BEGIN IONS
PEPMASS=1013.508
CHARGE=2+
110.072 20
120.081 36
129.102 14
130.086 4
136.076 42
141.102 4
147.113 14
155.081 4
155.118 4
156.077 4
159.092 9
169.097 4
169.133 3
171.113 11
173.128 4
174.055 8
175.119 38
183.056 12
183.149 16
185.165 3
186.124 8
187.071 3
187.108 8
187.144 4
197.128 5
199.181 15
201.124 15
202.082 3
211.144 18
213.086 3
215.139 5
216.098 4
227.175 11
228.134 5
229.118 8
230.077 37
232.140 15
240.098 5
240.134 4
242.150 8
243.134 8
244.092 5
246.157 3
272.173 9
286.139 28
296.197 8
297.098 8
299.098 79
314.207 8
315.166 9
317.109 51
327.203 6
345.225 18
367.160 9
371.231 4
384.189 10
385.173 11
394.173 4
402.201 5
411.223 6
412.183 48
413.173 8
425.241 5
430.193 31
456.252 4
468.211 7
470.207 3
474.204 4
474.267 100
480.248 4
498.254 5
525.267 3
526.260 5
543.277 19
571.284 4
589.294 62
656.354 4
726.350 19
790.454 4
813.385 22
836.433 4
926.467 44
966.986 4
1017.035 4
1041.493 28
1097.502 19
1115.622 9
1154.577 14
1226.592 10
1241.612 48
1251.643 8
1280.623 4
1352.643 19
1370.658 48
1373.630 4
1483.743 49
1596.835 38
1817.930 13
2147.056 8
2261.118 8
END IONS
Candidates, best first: {"DNSILLESLDLSHN(deam)EIGR": "65%", "DNSLLLESLDLSHN(deam)EIGR": "35%"}
These differ only by I and L, which have the same mass.
Ion assignments (first sequence): imm. H 110.072, internal IG 171.113, internal SI-28 173.128, y1 175.119, internal IL-28 199.181, internal SI 201.124, a2 202.082, internal LE-28 215.139, internal IL 227.175, internal LD 229.118, b2 230.077, y2 232.140, internal LE 243.134, internal SIL-18 296.197, b3-18 299.098, internal SIL 314.207, internal NSI 315.166, b3 317.109, y3 345.225, a4 402.201, b4-18 412.183, b4 430.193, y4-18 456.252, y4 474.267, b5-18 525.267, b5 543.277, y5-18 571.284, y5 589.294, y6 726.350, y7 813.385, y8 926.467, y9 1041.493, y10 1154.577, y11 1241.612, y12-18 1352.643, y12 1370.658, y13 1483.743, y14 1596.835

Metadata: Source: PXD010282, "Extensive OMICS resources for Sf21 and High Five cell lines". Organisms in this study: Spodoptera frugiperda and Trichoplusia ni. Experimental condition: strain: Sf21; material: cells; extract: tryptic peptides, high pH reversed-phase prefractionated; method: MaxQuant Andromeda peak list, HCD FTMS. Peptides were produced with trypsin as the protease. Peaks come from MaxQuant's processed lists, in which most multiply charged fragments are given as 1+.